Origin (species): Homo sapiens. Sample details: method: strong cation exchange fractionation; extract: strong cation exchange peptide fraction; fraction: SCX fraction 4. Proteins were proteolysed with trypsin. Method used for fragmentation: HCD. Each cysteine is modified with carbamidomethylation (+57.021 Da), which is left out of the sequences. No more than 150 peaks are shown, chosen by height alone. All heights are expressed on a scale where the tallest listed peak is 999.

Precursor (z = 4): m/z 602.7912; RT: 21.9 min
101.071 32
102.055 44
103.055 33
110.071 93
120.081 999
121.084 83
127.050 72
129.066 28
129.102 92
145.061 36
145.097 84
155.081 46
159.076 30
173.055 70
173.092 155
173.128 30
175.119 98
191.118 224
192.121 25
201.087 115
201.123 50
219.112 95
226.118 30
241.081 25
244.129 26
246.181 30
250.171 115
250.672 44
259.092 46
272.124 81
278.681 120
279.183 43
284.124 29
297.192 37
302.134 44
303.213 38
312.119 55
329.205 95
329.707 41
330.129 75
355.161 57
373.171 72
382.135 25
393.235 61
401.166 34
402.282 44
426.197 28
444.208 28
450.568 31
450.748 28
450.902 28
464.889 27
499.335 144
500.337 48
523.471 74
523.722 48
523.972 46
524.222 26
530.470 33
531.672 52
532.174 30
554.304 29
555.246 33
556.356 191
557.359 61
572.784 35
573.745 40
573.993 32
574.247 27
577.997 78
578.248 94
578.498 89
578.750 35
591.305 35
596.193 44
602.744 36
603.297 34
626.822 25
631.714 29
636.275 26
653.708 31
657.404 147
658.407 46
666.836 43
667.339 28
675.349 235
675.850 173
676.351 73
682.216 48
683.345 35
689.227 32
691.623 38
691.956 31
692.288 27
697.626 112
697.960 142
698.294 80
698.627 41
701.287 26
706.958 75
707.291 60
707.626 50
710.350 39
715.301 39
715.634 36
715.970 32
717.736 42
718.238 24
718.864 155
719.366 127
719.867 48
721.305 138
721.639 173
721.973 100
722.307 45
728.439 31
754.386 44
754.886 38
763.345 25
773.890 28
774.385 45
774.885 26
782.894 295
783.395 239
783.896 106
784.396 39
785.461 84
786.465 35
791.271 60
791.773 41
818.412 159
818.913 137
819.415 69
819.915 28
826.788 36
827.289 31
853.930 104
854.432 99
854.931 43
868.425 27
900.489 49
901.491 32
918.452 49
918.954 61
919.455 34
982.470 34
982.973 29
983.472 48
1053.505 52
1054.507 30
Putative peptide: GDVTAEEAAGASPAKANGQENGHVK
Posterior probability: 0.99
Precursor error: -0.3 ppm; Intensity explained: 37%; Bonds covered: 19 of 24; Protein: MARCKS-related protein (MARCKSL1, P49006); Observed mass: 2407.136 Da
Interpreted peaks: 101.071 Imm-Q, 102.055 Imm-E, 110.071 Imm-H, 129.102 y1-H2O, 145.061 a2, 173.055 b2, 244.129 a3, 246.181 y2, 272.124 b3, 284.124 TAE-H2O internal, 297.192 PAK internal, 302.134 TAE internal, 312.119 AEE-H2O internal, 330.129 AEE internal, 355.161 b4-H2O, 373.171 b4, 401.166 AEEA internal, 426.197 b5-H2O, 444.208 b5, 450.568 y13+++, 450.902 y13+++ iso1, 554.304 y5, 591.305 y11++, 626.822 y12++, 666.836 y13-NH3++, 667.339 y13-NH3++ iso1, 675.349 y13++, 675.850 y13++ iso1, 676.351 y13++ iso2, 683.345 y6, 710.350 y14-NH3++, 718.864 y14++, 719.366 y14++ iso1, 719.867 y14++ iso2, 754.386 y15++, 754.886 y15++ iso1, 773.890 y16-H2O++, 774.385 y16-NH3++, 774.885 y16-NH3++ iso1, 782.894 y16++, 783.395 y16++ iso1, 783.896 y16++ iso2, 784.396 y16++ iso3, 818.412 y17++, 818.913 y17++ iso1, 819.415 y17++ iso2, 819.915 y17++ iso3, 853.930 y18++, 854.432 y18++ iso1, 854.931 y18++ iso2, 868.425 y8, 918.452 y19++, 918.954 y19++ iso1, 919.455 y19++ iso2, 982.470 y9, 1053.505 y10, 1054.507 y10 iso1